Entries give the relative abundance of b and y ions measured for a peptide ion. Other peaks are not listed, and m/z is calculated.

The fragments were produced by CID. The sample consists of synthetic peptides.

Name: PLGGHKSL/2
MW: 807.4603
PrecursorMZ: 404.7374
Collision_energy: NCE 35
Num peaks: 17
132.102 2 y1
211.144 31 b2
219.134 14 y2
268.166 4 b3
295.674 40 b6^2
299.669 5 y6^2
325.187 2 b4
339.190 38 b7^2
347.229 11 y3
356.211 11 y7^2
462.246 12 b5
484.288 4 y4
541.309 5 y5
590.341 22 b6
598.331 100 y6
677.373 2 b7
711.415 16 y7

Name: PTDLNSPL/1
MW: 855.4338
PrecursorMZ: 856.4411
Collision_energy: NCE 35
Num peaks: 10
314.135 19 b3
316.187 3 y3
427.219 25 b4
430.230 14 y4
541.262 48 b5
543.314 3 y5
628.294 100 b6
658.341 5 y6
725.346 17 b7
759.388 3 y7

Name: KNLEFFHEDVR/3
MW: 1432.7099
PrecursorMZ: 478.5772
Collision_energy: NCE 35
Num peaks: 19
175.119 3 y1
274.187 73 y2
328.162 6 y5^2
389.214 2 y3
390.208 1 b6^2
401.696 1 y6^2
458.737 7 b7^2
518.257 8 y4
523.259 2 b8^2
539.751 3 y8^2
580.772 100 b9^2
596.293 10 y9^2
632.340 2 b5
653.315 33 y10^2
655.316 6 y5
779.409 4 b6
802.384 2 y6
949.453 2 y7
1078.495 1 y8

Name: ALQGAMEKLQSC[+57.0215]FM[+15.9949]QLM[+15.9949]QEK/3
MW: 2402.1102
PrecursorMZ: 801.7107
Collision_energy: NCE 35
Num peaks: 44
276.155 2 y2
313.187 6 b3
370.208 4 b4
396.700 2 y6^2
404.214 8 y3
441.246 8 b5
470.217 7 y7^2
471.758 2 b9^2
535.787 7 b10^2
543.752 8 y8^2
551.249 28 y4
572.286 8 b6
579.303 2 b11^2
623.767 10 y9^2
659.318 9 b12^2
664.333 15 y5
667.283 45 y10^2
701.329 8 b7
731.312 8 y11^2
732.852 8 b13^2
787.854 10 y12^2
792.392 26 y6
806.370 2 b14^2
829.424 5 b8
851.902 13 y13^2
870.399 11 b15^2
916.423 23 y14^2
926.941 32 b16^2
939.427 11 y7
942.508 14 b9
981.943 50 y15^2
1000.459 22 b17^2
1017.462 17 y16^2
1045.973 100 y17^2
1064.488 16 b18^2
1070.566 25 b10
1086.496 8 y8
1110.002 24 y18^2
1129.010 46 b19^2
1157.598 6 b11
1246.526 5 y9
1317.629 6 b12
1333.558 10 y10
1464.697 2 b13

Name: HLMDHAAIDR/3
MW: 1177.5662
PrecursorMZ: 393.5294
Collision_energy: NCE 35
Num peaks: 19
175.119 10 y1
251.150 11 b2
273.156 2 y5^2
290.146 3 y2
317.642 100 b5^2
341.685 18 y6^2
353.160 43 b6^2
382.191 10 b3
388.679 3 b7^2
399.199 3 y7^2
403.230 19 y3
445.221 3 b8^2
464.719 25 y8^2
474.267 60 y4
497.218 23 b4
502.735 16 b9^2
521.261 18 y9^2
545.304 42 y5
634.277 7 b5

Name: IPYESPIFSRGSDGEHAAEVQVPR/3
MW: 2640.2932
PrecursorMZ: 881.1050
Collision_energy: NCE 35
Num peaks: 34
499.299 6 y4
503.250 18 b4
590.282 6 b5
596.807 21 y11^2
598.367 18 y5
725.354 21 b13^2
726.347 9 y14^2
727.410 18 y6
798.447 44 y7
800.419 6 b7
804.398 9 y15^2
818.386 9 b15^2
847.914 12 y16^2
869.484 44 y8
921.448 18 y17^2
922.434 24 b17^2
947.487 9 b8
957.953 6 b18^2
977.990 9 y18^2
1006.543 15 y9
1022.474 18 b19^2
1026.516 100 y19^2
1070.032 85 y20^2
1072.008 6 b20^2
1134.554 53 y21^2
1135.585 24 y10
1136.037 6 b21^2
1185.572 12 b22^2
1192.607 35 y11
1216.085 94 y22^2
1264.612 26 y23^2
1449.701 15 b13
1451.687 3 y14
1635.765 3 b15